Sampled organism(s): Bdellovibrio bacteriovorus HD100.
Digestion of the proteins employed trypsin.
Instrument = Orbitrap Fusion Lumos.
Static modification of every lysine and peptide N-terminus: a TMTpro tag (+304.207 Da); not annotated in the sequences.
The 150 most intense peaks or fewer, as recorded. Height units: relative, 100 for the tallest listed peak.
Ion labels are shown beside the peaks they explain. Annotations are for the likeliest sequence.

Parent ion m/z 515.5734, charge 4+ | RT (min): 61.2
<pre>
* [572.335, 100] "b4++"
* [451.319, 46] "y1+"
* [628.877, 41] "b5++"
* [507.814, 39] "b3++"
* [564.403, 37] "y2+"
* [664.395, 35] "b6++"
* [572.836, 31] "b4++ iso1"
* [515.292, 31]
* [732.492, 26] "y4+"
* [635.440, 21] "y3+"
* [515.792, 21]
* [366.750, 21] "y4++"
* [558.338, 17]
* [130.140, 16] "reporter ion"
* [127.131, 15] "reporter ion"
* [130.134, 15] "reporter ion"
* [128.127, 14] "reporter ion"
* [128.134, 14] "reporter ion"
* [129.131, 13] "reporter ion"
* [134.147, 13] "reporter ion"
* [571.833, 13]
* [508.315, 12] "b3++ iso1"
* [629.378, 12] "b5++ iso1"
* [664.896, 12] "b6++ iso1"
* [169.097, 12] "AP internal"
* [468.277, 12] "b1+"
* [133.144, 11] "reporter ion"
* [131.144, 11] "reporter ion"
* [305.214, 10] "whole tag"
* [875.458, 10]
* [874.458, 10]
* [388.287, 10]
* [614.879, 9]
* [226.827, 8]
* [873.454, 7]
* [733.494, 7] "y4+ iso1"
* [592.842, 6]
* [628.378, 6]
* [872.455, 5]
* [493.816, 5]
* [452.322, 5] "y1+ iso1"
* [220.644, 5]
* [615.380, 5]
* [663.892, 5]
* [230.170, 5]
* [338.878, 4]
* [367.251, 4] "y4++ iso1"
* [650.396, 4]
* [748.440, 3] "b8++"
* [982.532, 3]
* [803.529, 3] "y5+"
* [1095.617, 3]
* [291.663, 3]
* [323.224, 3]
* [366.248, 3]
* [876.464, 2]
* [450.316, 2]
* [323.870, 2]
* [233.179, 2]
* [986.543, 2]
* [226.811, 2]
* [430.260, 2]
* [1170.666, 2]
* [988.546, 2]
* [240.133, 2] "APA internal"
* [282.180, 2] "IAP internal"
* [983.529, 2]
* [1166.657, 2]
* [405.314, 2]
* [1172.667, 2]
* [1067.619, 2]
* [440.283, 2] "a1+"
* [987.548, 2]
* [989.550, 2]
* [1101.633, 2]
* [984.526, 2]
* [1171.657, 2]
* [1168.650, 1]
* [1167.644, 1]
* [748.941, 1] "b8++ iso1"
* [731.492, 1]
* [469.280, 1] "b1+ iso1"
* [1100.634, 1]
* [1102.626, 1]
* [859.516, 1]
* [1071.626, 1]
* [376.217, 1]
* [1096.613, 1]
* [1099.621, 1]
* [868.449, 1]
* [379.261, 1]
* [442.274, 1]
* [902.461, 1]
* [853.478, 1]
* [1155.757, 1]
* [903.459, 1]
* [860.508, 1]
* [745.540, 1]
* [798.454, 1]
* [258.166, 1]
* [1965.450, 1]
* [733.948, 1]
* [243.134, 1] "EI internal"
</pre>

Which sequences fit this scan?
YNKEIAPALK
Estimated confidence: confident
Runners-up: -

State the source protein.
Large ribosomal subunit protein uL5 (rplE, Q6MJ25), residues 8 to 17.

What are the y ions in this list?
y1, y2, y3, y4 and y5.

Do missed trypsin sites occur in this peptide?
1 missed: after K3.

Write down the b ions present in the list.
b1, b3, b4, b5, b6 and b8.